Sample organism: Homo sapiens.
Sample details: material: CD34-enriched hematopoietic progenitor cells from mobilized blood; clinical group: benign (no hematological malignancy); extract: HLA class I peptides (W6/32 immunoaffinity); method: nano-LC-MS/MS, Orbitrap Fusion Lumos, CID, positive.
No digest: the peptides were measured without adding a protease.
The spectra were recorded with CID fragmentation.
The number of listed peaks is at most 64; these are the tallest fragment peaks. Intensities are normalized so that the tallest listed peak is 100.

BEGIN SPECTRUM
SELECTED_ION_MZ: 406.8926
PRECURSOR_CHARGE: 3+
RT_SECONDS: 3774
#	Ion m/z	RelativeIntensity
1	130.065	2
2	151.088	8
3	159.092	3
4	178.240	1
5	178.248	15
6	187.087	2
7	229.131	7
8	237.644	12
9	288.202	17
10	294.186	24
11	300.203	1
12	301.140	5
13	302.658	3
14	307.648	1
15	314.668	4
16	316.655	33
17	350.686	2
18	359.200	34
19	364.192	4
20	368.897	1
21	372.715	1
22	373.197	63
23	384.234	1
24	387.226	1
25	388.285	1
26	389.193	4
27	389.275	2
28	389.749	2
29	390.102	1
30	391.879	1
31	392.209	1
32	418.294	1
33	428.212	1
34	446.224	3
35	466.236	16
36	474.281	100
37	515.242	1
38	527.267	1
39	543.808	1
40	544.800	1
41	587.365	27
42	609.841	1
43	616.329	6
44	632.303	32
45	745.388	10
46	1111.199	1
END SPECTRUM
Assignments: 288.202 y2, 474.281 y3, 237.644 y3^2, 587.365 y4, 294.186 y4^2, 387.226 y5^2, 446.224 b4, 632.303 b5, 316.655 b5^2, 745.388 b6, 373.197 b6^2, 466.236 b7^2, 229.131 y3-NH3^2, 428.212 b4-H2O, 307.648 b5-H2O^2, 364.192 b6-H2O^2, 159.092 immonium W
Possible peptides: {"KTDTWLWLR": "confident, 99%"}
Formula: C58H87N15O14; Error: +0.2 ppm; Cleavages seen: 4 of 8; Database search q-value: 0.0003; Source protein: Integrator complex subunit 10 (INTS10, Q9NVR2); Species: Homo sapiens; Observed mass: 1217.656 Da